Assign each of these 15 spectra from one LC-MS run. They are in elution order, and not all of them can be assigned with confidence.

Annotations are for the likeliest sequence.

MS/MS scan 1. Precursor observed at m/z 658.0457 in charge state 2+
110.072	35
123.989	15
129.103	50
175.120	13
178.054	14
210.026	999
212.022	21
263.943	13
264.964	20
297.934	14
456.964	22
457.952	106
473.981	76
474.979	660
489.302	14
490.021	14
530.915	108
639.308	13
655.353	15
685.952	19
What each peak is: no ion series assigned
Leading candidate: no peptide assigned

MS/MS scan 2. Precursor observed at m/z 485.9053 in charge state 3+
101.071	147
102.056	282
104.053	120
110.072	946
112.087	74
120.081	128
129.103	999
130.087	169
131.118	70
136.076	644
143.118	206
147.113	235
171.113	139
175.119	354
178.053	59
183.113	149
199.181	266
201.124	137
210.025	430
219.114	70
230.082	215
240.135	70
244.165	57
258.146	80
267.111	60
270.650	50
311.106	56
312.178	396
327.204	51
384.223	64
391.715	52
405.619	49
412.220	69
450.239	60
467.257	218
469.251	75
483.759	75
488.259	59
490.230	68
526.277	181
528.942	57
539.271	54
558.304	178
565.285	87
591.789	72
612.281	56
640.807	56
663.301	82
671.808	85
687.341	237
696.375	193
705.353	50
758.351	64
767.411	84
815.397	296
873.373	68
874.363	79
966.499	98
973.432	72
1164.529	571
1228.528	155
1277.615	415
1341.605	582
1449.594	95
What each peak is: no ion series assigned
Leading candidate: no reliable match

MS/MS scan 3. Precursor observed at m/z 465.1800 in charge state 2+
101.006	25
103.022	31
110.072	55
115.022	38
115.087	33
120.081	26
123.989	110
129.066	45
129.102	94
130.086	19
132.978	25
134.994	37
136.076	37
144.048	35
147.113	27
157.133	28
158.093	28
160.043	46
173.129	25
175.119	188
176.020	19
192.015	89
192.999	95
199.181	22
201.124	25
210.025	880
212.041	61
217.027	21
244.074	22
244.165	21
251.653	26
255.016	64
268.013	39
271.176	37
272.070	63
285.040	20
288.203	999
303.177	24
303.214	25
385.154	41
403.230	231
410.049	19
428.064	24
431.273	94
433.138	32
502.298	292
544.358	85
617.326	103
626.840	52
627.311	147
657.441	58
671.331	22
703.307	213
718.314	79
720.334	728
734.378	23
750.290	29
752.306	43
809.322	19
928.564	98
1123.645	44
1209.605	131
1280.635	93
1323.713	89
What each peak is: no ion series assigned
Leading candidate: unidentified

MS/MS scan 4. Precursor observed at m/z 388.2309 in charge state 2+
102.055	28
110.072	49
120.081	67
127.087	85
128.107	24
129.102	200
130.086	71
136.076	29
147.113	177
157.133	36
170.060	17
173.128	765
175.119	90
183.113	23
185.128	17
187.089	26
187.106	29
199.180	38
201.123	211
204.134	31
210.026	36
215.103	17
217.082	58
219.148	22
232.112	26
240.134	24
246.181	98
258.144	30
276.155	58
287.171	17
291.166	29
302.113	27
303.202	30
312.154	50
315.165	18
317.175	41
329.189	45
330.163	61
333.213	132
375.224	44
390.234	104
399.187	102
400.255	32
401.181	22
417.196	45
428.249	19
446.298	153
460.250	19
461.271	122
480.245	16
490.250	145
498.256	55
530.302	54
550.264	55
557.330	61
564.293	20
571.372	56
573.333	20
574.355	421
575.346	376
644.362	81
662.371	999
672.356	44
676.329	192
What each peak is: 147.11 [y1 +K], 246.18 [y2 +V], 333.21 [y3 +S], 446.30 [y4 +L], 662.37 [y6 +SE], 201.12 [b2 +LS], 330.16 [b3 +E], 129.10 [y1-H2O], 130.09 [y1-NH3], 557.33 [y5-H2O], 644.36 [y6-H2O], 183.11 [b2-H2O], 312.15 [b3-H2O], 173.13 [a2], 187.11 [internal SV], 217.08 [internal SE], 417.20 [internal SELS], 102.06 [immonium E]
Leading candidate: LSELSVK [0.98]

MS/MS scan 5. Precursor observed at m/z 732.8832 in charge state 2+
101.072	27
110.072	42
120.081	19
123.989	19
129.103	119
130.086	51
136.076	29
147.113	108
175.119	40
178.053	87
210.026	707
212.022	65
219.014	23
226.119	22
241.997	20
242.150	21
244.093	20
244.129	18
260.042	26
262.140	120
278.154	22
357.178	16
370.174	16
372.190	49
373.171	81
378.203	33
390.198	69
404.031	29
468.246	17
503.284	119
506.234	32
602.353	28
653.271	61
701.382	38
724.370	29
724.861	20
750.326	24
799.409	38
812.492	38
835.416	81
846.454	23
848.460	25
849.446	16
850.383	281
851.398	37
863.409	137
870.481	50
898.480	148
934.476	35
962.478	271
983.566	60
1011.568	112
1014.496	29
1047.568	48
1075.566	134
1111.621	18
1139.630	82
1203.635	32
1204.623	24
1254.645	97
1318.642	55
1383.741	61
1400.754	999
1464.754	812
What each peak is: no ion series assigned
Leading candidate: no peptide assigned

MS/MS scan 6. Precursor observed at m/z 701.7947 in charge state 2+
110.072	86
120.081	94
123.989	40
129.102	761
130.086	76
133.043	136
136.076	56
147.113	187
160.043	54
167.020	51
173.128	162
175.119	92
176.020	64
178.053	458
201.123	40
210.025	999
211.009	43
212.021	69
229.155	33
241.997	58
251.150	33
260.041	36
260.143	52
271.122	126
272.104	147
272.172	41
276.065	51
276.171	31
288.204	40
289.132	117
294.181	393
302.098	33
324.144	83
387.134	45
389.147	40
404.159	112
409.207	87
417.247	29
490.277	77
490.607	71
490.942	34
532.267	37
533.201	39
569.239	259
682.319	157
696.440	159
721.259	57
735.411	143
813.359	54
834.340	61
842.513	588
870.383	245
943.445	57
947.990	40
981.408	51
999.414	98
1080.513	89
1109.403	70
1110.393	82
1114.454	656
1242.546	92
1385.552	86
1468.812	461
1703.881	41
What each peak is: no ion series assigned
Leading candidate: unknown

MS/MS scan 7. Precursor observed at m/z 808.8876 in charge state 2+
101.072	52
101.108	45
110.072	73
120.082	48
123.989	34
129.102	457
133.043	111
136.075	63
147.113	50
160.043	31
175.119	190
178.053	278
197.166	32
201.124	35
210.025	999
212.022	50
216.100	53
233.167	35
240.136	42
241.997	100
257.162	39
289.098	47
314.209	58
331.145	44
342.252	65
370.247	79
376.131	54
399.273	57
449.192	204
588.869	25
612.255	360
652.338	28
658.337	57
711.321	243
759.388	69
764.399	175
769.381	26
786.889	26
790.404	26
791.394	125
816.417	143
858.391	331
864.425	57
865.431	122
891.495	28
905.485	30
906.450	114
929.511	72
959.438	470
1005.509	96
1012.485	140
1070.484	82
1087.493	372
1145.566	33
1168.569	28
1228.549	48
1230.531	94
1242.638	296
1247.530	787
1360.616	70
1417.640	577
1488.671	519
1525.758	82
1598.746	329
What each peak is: no ion series assigned
Leading candidate: unassigned

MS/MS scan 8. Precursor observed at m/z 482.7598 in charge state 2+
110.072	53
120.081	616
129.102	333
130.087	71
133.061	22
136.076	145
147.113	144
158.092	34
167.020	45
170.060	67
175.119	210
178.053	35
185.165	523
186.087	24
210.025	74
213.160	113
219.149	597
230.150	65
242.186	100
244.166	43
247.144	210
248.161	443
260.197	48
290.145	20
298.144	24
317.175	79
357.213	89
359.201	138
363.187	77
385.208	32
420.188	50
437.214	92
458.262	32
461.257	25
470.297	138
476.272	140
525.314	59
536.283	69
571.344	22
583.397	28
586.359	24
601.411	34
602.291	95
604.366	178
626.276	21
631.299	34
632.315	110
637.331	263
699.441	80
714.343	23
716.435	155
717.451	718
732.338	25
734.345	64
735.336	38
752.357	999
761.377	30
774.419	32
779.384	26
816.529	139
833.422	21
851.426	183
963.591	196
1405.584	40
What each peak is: 175.12 [y1 +R], 290.15 [y2 +D], 437.21 [y3 +F], 536.28 [y4 +V], 637.33 [y5 +T], 752.36 [y6 +D], 851.43 [y7 +V], 213.16 [b2 +LV], 158.09 [y1-NH3], 420.19 [y3-NH3], 734.35 [y6-H2O], 735.34 [y6-NH3], 833.42 [y7-H2O], 185.17 [a2], 120.08 [immonium F]
Leading candidate: LVDTVFDR [0.99]

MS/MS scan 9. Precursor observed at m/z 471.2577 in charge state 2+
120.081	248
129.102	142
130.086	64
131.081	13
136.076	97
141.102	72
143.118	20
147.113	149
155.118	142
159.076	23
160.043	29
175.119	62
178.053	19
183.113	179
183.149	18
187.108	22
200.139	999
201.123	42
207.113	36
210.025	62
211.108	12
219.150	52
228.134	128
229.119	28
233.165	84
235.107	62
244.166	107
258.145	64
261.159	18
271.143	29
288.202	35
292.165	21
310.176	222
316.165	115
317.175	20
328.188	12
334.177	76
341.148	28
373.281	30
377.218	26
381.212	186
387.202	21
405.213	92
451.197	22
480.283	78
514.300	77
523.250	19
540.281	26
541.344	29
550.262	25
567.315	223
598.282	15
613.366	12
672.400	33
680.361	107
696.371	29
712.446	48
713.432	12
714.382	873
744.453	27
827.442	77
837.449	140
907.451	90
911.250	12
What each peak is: 147.11 [y1 +K], 310.18 [y2 +Y], 381.21 [y3 +A], 480.28 [y4 +V], 567.32 [y5 +S], 714.38 [y6 +F], 228.13 [b2 +NI], 129.10 [y1-H2O], 130.09 [y1-NH3], 292.17 [y2-H2O], 696.37 [y6-H2O], 211.11 [b2-NH3], 200.14 [a2], 187.11 [internal SV], 207.11 [internal FS-CO], 233.17 [internal IF-CO], 235.11 [internal FS], 258.15 [internal SVA], 261.16 [internal IF], 316.17 [internal FSV-H2O], 334.18 [internal FSV], 405.21 [internal FSVA], 120.08 [immonium F], 136.08 [immonium Y]
Leading candidate: NIFSVAYK [0.98]

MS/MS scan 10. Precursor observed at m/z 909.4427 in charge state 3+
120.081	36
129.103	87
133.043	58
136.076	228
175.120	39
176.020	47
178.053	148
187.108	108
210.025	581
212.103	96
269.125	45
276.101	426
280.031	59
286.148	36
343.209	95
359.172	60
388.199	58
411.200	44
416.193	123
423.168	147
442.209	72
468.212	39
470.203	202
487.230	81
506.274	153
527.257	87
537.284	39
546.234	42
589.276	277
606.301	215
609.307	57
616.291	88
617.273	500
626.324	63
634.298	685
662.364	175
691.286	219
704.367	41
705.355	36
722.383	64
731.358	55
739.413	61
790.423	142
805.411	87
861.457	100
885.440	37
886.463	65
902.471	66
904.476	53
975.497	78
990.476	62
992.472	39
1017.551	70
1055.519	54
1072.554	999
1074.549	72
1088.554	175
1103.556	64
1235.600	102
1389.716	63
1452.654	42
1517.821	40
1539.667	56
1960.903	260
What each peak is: no ion series assigned
Leading candidate: no confident match

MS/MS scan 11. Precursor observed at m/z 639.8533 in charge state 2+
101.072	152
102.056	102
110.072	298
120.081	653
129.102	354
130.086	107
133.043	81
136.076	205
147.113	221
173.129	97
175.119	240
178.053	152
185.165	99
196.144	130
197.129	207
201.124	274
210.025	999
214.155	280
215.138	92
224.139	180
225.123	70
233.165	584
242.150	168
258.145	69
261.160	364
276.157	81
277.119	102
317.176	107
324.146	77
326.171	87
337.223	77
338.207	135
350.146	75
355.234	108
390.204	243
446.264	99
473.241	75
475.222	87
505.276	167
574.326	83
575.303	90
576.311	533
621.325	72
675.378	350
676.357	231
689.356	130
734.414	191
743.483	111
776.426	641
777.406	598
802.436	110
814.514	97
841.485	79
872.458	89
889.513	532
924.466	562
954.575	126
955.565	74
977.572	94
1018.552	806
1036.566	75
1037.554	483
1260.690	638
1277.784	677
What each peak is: 175.12 [y1 +R], 505.28 [y4 +TTQ], 576.31 [y5 +A], 675.38 [y6 +V], 776.43 [y7 +T], 889.51 [y8 +L], 1018.55 [y9 +E], 261.16 [b2 +LF], 390.20 [b3 +E], 233.17 [a2], 101.07 [immonium Q], 102.06 [immonium E], 120.08 [immonium F]
Leading candidate: LFELTVATTQR [0.90]

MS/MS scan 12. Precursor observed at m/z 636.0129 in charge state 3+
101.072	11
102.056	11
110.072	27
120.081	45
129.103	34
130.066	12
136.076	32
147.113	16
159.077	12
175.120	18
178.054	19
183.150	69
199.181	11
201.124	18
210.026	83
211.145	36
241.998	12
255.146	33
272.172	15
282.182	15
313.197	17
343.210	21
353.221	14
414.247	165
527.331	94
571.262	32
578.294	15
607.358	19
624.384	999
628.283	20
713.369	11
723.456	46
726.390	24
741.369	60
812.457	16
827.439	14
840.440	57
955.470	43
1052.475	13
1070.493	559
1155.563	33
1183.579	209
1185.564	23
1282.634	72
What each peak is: 175.12 [y1 +R], 272.17 [y2 +P], 343.21 [y3 +A], 414.25 [y4 +A], 527.33 [y5 +L], 624.38 [y6 +P], 255.15 [y2-NH3], 607.36 [y6-NH3], 159.08 [internal AS], 183.15 [internal PL-CO], 201.12 [internal VT], 211.15 [internal PL], 282.18 [internal PLA], 353.22 [internal PLAA], 102.06 [immonium E]
Leading candidate: AEDLVTSLTPPASPLAAPR [0.90]

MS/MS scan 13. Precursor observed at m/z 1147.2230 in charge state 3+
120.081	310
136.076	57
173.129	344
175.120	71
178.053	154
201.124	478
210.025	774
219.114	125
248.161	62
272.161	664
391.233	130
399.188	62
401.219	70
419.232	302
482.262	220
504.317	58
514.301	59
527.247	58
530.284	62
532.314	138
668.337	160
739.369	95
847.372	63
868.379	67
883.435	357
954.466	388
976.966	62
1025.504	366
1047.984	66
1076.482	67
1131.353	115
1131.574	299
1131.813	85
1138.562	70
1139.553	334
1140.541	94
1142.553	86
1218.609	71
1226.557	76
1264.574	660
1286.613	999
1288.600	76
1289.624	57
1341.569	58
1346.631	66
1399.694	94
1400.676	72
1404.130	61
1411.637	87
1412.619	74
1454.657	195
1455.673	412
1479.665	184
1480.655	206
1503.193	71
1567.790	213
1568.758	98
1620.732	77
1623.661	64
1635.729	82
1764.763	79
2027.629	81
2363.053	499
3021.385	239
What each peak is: no ion series assigned
Leading candidate: no peptide assigned

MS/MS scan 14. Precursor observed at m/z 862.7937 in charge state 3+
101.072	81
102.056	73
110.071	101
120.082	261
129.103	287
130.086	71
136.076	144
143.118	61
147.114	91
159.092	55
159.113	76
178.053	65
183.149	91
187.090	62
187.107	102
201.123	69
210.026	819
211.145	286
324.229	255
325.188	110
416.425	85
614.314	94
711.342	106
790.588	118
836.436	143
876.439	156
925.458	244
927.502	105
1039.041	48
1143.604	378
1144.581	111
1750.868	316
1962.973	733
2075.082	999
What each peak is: 147.11 [y1 +K], 836.44 [y7], 1750.87 [y15], 925.46 [y16 2+ +V], 1962.97 [y17 +L], 1143.60 [y20 2+ +PLI], 187.11 [b2 +VS], 129.10 [y1-H2O], 130.09 [y1-NH3], 201.12 [y2-NH3], 159.11 [a2], 324.23 [internal PLI], 325.19 [internal NPL], 101.07 [immonium Q], 102.06 [immonium E], 120.08 [immonium F]
Leading candidate: VSNPLILVAEENKDLDEFTQLAK [0.90]

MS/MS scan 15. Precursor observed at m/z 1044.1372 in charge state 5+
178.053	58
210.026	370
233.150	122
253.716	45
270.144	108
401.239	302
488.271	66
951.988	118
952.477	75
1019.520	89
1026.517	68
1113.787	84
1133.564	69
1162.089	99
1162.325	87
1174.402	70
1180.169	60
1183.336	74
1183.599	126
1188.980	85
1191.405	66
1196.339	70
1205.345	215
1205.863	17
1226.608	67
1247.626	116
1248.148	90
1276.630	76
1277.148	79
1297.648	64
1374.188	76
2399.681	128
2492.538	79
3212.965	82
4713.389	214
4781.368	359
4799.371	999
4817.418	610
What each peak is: no ion series assigned
Leading candidate: unassigned

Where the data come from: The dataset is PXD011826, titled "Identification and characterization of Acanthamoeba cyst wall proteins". The analysed material came from Acanthamoeba castellanii str. Neff. Sample conditions: strain: Neff; material: purified mature cyst walls. The proteins underwent trypsin digestion.